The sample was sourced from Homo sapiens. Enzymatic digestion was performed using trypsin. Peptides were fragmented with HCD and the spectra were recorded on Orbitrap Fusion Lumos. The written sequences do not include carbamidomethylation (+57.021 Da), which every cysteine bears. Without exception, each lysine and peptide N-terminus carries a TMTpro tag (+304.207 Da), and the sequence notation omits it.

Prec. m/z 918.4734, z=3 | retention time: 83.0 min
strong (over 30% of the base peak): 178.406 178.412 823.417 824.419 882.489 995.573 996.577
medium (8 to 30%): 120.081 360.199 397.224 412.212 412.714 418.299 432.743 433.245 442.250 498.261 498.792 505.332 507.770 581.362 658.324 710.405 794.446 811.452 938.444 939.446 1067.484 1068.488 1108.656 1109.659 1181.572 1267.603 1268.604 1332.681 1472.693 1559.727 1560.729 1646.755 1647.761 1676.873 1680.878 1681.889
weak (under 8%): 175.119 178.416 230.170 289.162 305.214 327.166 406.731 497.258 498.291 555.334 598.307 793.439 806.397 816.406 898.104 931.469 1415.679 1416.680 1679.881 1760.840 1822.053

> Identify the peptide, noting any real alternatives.
LYETALLSSGFSLEDPQTHANR [confident]

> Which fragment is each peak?
m/z 175.12: y1
m/z 289.16: y2
m/z 360.20: y3
m/z 497.26: y4
m/z 598.31: y5
m/z 823.42: y7
m/z 412.21: y7 2+
m/z 938.44: y8
m/z 1067.48: y9
m/z 1267.60: y11
m/z 418.30: b1
m/z 581.36: b2
m/z 710.41: b3
m/z 811.45: b4
m/z 882.49: b5
m/z 995.57: b6
m/z 1108.66: b7
m/z 806.40: y7-NH3
m/z 793.44: b4-H2O
m/z 327.17: int(PQT)
m/z 120.08: immonium F
m/z 305.21: tag ion
m/z 996.58: b6 M+1
m/z 1109.66: b7 M+1

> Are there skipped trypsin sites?
Count: 0.